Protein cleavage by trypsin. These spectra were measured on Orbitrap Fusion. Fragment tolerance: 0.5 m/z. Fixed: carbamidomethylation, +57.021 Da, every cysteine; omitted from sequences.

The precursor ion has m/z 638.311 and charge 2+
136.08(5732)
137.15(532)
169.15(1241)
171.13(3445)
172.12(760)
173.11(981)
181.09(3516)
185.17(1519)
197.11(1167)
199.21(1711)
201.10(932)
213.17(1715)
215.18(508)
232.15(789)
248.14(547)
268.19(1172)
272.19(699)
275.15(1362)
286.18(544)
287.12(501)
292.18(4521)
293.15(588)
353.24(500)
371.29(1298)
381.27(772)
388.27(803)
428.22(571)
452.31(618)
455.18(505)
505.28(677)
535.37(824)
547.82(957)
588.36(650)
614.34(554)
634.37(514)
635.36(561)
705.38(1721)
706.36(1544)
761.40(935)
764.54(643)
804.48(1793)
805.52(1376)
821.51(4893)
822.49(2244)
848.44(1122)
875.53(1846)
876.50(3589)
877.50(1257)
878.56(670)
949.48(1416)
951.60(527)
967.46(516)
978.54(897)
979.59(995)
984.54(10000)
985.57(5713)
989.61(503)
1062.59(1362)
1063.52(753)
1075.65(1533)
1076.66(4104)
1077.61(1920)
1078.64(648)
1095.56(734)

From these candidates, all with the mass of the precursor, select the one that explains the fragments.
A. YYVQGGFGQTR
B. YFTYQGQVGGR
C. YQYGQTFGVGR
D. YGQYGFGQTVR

Candidate C: YQYGQTFGVGR. Totals of matched b and y ions: 1 for A, 3 for B, 9 for C and 1 for D.

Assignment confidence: almost certain
Fragment assignments: 232.15 -> y2, 388.27 -> y4, 535.37 -> y5, 268.19 -> y5²⁺, 764.54 -> y7, 821.51 -> y8, 984.54 -> y9, 292.18 -> b2, 455.18 -> b3, 215.18 -> y2-NH3, 371.29 -> y4-NH3, 804.48 -> y8-NH3, 967.46 -> y9-NH3, 1095.56 -> y10-NH3, 275.15 -> b2-NH3, 822.49 -> y8 M+1, 985.57 -> y9 M+1